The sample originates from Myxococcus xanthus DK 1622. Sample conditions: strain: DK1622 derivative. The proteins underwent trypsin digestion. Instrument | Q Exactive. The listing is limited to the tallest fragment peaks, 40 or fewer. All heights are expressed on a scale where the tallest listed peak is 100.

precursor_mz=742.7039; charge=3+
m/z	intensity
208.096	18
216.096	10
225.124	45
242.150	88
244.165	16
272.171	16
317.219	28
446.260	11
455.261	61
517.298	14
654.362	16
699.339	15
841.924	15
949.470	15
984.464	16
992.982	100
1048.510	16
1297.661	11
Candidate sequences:
1. LQSTDEQKKEQEQHAEGLK: highly likely
PTMs: none
Mass error: -1.1 ppm
Matched intensity: 67%
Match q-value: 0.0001
Protein's organism: Myxococcus xanthus
Observed mass: 2225.090 Da
Order not fixed by the main ion series: L1-Q2, T4-Q13, G17-K19
Annotation: internal QS at 216.096, b2-NH3 at 225.124, b2 at 242.150, y3 at 317.219, y4 at 446.260, y5 at 517.298, y6 at 654.362, y16(2+) at 949.470, y17-NH3(2+) at 984.464, y17(2+) at 992.982